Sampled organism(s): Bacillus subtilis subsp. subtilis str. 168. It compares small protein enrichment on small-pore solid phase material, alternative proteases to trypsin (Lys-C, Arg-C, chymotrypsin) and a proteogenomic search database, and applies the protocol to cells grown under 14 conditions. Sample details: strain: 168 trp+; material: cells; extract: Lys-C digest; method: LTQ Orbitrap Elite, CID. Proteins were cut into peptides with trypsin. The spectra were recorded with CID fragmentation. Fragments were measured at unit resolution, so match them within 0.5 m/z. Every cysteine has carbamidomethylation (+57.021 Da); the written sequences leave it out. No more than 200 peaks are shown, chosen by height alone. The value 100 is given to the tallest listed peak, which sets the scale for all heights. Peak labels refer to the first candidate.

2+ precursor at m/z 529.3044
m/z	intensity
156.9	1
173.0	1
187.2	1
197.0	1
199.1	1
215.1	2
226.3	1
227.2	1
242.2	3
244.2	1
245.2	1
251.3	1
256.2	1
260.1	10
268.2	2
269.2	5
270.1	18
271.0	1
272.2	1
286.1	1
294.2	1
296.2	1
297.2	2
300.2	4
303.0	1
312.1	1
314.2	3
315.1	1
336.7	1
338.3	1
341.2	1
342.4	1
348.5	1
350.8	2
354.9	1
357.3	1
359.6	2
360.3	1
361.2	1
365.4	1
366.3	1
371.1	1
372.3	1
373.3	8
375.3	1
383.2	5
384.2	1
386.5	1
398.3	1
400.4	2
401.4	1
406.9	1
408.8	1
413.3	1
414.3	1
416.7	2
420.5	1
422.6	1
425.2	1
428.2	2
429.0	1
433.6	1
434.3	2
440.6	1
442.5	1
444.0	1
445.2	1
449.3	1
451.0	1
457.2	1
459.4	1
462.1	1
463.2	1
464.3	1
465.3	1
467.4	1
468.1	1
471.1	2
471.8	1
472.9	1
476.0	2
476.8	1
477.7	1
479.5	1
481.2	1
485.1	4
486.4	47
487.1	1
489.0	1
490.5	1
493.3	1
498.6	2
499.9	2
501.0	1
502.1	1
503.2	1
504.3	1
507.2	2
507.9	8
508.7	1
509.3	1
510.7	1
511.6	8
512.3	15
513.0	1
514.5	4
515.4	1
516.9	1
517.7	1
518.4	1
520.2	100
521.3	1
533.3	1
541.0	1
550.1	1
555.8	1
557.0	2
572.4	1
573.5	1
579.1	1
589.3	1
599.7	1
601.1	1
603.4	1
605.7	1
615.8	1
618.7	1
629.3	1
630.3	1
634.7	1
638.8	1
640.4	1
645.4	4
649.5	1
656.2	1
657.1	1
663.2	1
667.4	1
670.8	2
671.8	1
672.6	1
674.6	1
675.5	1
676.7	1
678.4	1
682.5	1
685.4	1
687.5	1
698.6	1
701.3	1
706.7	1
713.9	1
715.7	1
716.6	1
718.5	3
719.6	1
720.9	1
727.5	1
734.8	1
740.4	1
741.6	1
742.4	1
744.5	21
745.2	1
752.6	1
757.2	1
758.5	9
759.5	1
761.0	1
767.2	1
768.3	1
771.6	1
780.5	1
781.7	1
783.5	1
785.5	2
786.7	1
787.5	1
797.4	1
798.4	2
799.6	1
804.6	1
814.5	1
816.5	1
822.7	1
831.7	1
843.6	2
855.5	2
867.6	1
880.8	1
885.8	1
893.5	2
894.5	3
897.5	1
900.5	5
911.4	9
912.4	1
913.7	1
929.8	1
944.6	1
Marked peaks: 260.1 (y2 +IK); 373.3 (y3 +L); 486.4 (y4 +I); 744.5 (y7 +GNS); 900.5 (y9 +GV); 314.2 (b3 +[+43.0058]-NGV); 485.1 (b5 +GN); 911.4 (b9); 242.2 (y2-H2O); 894.5 (b9-NH3); 520.2 (precursor-H2O^2); 912.4 (b9 13C)
Likeliest peptide: [+43.0058]-NGVGNSILIK
Confidence: 85%
Runners-up: other, probability 15%
Chemical formula: C45H80N14O15
Error: +1.4 ppm
Share of listed intensity explained: 49%
Bonds covered: 7 of 9
Protein: Enolase (eno, P37869)
Taxon: Bacillus subtilis
Measured neutral mass: 1056.594 Da
Residues whose order the peaks leave open: G2-V3, G4-N5